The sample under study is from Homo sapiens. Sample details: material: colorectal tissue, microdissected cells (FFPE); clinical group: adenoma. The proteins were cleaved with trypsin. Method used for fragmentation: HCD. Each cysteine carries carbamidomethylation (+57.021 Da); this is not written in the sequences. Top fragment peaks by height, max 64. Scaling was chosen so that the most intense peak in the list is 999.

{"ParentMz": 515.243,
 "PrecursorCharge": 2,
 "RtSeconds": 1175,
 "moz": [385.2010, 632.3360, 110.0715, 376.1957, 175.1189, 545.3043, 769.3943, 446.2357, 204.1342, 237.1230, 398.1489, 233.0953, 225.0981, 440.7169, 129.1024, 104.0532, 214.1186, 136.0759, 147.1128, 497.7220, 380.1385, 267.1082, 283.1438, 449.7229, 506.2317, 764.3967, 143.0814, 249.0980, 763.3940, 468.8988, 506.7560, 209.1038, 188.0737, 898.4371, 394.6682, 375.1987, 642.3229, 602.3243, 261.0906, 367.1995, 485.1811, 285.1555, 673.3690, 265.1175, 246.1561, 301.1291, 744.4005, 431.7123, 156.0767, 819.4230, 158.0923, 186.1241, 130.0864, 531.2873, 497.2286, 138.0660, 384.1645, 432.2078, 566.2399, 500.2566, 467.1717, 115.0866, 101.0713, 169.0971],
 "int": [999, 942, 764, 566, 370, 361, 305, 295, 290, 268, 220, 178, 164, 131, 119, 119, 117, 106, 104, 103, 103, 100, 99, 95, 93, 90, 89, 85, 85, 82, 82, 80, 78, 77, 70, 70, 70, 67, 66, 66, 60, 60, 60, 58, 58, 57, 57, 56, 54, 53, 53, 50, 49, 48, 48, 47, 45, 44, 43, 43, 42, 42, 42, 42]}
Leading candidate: MEHSVAAER
Posterior probability: 99%
Modified residues: none
Molecular formula: C41H68N14O15S
Intensity explained: 68%
Bonds covered: 7 of 8
Protein match: Acyl-coenzyme A thioesterase 11 (ACOT11, Q8WXI4)
Position in protein: 172-180
Organism: Homo sapiens
Residues whose order the peaks leave open: A7-E8
Ion assignments:
| m/z | ion |
|---|---|
| 104.0532 | imm M |
| 110.0715 | imm H |
| 115.0866 | int(AA-28) |
| 143.0814 | int(AA) |
| 158.0923 | y1-17 |
| 175.1189 | y1 |
| 225.0981 | int(HS) |
| 233.0953 | a2 |
| 249.0980 | int(EH-18) |
| 261.0906 | b2 |
| 267.1082 | int(EH) |
| 375.1987 | y3 |
| 376.1957 | y7-18(2+) |
| 380.1385 | b3-18 |
| 385.2010 | y7(2+) |
| 398.1489 | b3 |
| 440.7169 | y8-18(2+) |
| 446.2357 | y4 |
| 449.7229 | y8(2+) |
| 467.1717 | b4-18 |
| 485.1811 | b4 |
| 545.3043 | y5 |
| 566.2399 | b5-18 |
| 632.3360 | y6 |
| 769.3943 | y7 |
| 898.4371 | y8 |